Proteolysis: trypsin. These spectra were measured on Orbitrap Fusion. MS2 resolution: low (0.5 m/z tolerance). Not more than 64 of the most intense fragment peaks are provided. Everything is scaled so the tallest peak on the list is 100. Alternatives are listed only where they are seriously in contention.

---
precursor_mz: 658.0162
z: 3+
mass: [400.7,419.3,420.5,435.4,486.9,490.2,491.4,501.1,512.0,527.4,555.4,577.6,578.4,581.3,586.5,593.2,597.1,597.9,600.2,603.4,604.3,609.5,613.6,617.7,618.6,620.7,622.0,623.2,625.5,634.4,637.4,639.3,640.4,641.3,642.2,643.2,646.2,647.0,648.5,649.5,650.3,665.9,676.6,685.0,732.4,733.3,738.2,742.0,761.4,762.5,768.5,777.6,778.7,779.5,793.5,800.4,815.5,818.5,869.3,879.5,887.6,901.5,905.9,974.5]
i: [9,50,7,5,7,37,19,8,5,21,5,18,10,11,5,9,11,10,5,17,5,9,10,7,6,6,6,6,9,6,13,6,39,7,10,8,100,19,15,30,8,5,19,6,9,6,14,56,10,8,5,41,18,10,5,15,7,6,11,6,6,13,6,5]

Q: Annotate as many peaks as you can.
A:
419.3 → y3 +PFR
490.2 → y4 +A
603.4 → y5 +I
761.4 → y7 +TG
818.5 → y8 +G
617.7 → y12++
738.2 → b7
869.3 → b8 +M
527.4 → b10++ +LA
742.0 → b15++
777.6 → b16++ +A
901.5 → y9-H2O
420.5 → y3 isotope
604.3 → y5 isotope

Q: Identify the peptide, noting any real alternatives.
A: DPNANIIMLATGTGIAPFR (high, 99%)